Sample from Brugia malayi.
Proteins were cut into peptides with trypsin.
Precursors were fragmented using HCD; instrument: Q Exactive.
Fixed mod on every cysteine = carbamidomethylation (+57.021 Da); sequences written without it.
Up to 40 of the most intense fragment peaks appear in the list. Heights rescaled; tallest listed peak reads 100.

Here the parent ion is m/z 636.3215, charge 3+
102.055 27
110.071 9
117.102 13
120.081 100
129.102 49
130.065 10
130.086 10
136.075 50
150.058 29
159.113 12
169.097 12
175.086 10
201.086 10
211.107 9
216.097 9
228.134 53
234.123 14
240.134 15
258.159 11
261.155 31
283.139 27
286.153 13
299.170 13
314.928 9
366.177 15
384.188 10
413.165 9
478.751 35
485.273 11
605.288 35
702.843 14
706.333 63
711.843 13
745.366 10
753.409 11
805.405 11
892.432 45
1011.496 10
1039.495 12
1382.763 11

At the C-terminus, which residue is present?
Lysine [K].

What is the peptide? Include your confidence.
* VQASVPANTFSVTGSAENK	99%

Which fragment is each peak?
102.055 -> immonium E; 120.081 -> immonium F; 129.102 -> y_1-H2O; 130.086 -> y_1-NH3; 169.097 -> int. PA; 201.086 -> int. AE; 211.107 -> b_2-NH3; 216.097 -> int. NT; 228.134 -> b_2; 261.155 -> y_2; 283.139 -> int. PAN; 299.170 -> b_3; 384.188 -> int. PANT; 485.273 -> b_5; 605.288 -> y_6; 702.843 -> y_14-H2O++; 706.333 -> y_7; 711.843 -> y_14++; 805.405 -> y_8; 892.432 -> y_9; 1039.495 -> y_10

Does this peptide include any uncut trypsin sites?
None present.

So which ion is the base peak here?
It is immonium F at m/z 120.081: the immonium ion of phenylalanine.

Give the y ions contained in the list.
y2, y6, y7, y8, y9, y10 and y14.

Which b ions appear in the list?
b2, b3 and b5.